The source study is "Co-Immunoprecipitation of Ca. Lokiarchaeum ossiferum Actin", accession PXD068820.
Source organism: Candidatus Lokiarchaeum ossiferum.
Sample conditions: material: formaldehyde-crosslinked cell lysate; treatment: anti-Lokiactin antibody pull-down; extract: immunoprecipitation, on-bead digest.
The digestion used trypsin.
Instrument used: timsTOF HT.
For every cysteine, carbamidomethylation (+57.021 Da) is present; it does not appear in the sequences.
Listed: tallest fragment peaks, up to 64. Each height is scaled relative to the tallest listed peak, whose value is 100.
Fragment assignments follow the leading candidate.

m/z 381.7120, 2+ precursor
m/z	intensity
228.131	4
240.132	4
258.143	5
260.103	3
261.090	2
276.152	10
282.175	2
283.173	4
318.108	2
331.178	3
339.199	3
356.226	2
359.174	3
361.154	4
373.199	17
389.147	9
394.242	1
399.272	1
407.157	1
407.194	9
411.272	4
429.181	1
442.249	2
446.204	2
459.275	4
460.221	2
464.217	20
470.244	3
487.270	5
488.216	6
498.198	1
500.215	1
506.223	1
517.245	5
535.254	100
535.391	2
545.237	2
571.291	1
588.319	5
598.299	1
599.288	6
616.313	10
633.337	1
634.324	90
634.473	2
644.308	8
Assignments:
535.25 → y5
634.32 → y6
464.22 → y4
373.20 → p-NH3^2
276.15 → y2
616.31 → b6
389.15 → int AGME
407.19 → y3
599.29 → b6-NH3
258.14 → y2-H2O
588.32 → a6
487.27 → b5
517.25 → y5-H2O
459.28 → a5
339.20 → b4-NH3
359.17 → int VAGM
470.24 → b5-NH3
446.20 → y4-H2O
356.23 → b4
261.09 → int ME
598.30 → b6-H2O
Candidate: KVAGMEK, near certain, 99%
Mods: none | Elemental formula: C32H59N9O10S | Precursor mass error: -1.5 ppm | Intensity explained: 83% | Bond coverage: 6 of 6 | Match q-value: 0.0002 | From protein: Actin, cytoplasmic 2 (NEF87_003313, A0ABY6HUK8) | Measured neutral mass: 761.409 Da | Residues the ladder does not order: none